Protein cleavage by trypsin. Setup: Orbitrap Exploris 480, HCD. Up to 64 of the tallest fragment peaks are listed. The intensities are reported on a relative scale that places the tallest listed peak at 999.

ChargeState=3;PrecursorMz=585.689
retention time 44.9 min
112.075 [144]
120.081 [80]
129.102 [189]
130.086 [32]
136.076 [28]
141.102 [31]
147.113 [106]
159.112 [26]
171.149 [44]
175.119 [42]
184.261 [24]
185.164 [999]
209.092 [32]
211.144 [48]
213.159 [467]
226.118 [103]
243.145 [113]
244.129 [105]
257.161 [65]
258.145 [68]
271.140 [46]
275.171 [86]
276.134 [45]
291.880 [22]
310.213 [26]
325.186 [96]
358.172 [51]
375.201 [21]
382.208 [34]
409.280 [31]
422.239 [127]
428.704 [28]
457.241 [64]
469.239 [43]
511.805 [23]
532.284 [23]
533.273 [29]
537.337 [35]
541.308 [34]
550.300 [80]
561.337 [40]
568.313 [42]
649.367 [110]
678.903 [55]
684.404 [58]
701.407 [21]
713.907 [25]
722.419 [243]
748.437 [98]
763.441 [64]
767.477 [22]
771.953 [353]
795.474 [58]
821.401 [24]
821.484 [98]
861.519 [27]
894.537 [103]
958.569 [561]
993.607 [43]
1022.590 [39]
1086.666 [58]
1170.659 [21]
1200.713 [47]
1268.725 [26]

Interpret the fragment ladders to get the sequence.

The precursor ion (m/z 585.689, charge 3+) has a neutral mass of 1754.045 Da.

y-ion ladder, read starting at the C-terminus, from H2O plus a proton (19.018):
y1 147.113: +128.095 = K
y2 275.171: +128.058 = Q
y3 422.239: +147.068 = F
y4 550.300: +128.061 = Q
y5 649.367: +99.067 = V
y6 748.437: +99.070 = V
y7 861.519: +113.082 = L/I
y8 958.569: +97.050 = P
y9 1086.666: +128.097 = K
y10 1200.713: +114.047 = N
The gap from the last y ion to the whole peptide (MH+) is 554.34, which corresponds to residues left unassigned

The b series is read from the N-terminus and starts from a proton (1.007):
b2 213.159: +212.152 = a gap that may be L/I + V (this step gives no order)
b(n) 894.537: +681.378 = residues left unassigned

Joining the ladders at b 213.159 and y 1200.713: 342.19 = a gap that may be R + W (this step gives no order)

Reading, N- to C-terminus: [212.152][342.19]NKPLVVQFQK (unresolved stretches are given as masses). I and L are not distinguished.

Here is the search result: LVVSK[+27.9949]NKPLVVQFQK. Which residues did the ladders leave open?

LV accounts for the 212.152 gap (calc. 212.152).
VSK[+27.9949] accounts for the 342.19 gap (calc. 342.190).
Its calculated mass is 1754.045 Da, and the precursor gives 1754.045.

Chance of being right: 0.90
Fragment annotation: 185.164 = a(2); 958.569 = y(8); 213.159 = b(2); 771.953 = y(13)++; 722.419 = y(12)++; 129.102 = y(1)-H2O; 422.239 = y(3); 243.145 = internal NK; 649.367 = y(5); 147.113 = y(1); 244.129 = internal SK[+27.9949]; 226.118 = internal SK[+27.9949]-H2O; 894.537 = b(8); 821.484 = y(14)++; 748.437 = y(6); 325.186 = y(5)++; 275.171 = y(2); 550.300 = y(4); 120.081 = F immonium; 258.145 = y(2)-NH3; 257.161 = y(2)-H2O; 457.241 = internal VSK[+27.9949]N; 763.441 = y(13)-NH3++; 1086.666 = y(9); 684.404 = internal PLVVQF; 678.903 = y(11)++; 358.172 = internal SK[+27.9949]N; 211.144 = internal PL; 1200.713 = y(10); 271.140 = internal K[+27.9949]N; 276.134 = internal QF; 537.337 = b(5)-H2O; 130.086 = y(1)-NH3; 409.280 = internal PLVV; 533.273 = y(4)-NH3; 861.519 = y(7); 310.213 = internal PLV; 713.907 = y(12)-NH3++; 532.284 = y(4)-H2O; 375.201 = internal VQF